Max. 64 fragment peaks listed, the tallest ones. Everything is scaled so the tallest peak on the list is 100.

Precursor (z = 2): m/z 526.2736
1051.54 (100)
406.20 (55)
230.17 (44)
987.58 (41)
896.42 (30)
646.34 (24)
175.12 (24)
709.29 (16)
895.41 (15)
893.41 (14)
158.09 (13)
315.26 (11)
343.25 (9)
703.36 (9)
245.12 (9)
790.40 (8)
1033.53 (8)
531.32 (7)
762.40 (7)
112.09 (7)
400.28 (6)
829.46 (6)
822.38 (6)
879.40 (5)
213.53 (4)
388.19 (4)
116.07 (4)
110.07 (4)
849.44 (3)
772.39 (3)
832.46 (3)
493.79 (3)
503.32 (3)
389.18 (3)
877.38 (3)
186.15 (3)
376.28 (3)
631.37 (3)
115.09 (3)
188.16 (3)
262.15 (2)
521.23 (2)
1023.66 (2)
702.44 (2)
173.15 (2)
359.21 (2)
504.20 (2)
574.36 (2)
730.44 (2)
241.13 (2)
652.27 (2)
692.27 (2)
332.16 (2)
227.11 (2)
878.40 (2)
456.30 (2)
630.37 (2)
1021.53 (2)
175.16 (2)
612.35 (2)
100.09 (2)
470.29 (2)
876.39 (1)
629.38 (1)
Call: [TMT6plex]-IGMDGSSR (confidence 99%)
Elemental formula: C39[13C]4H75N12[15N]O15S | Source protein: Prolow-density lipoprotein receptor-related protein 1 (LRP1, Q07954) | Protein's organism: Homo sapiens | Observed mass: 1050.533 Da | Order taken from the database: none
Peaks accounted for: {"112.09": "imm. R-NH3", "158.09": "y1-NH3", "175.12": "y1", "230.17": "whole tag", "245.12": "y2-NH3", "262.15": "y2", "315.26": "a1", "332.16": "y3-NH3", "343.25": "b1", "388.19": "y4-H2O", "389.18": "y4-NH3", "400.28": "b2", "406.20": "y4", "503.32": "a3", "504.20": "y5-NH3", "521.23": "y5", "531.32": "b3", "646.34": "b4", "652.27": "y6", "692.27": "y7-NH3", "703.36": "b5", "709.29": "y7", "762.40": "a6", "772.39": "b6-H2O", "790.40": "b6", "1051.54": "parent"}

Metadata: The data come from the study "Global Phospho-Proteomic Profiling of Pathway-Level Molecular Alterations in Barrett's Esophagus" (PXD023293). Taxon: Homo sapiens. The sample: material: esophageal biopsy; multiplexed: Barrett's esophagus, paired adjacent normal and non-Barrett's control biopsies. Cleavage enzyme: trypsin. Which instrument? Q Exactive HF-X. The peak lists were processed by MaxQuant, which moves fragments of known charge to their 1+ m/z.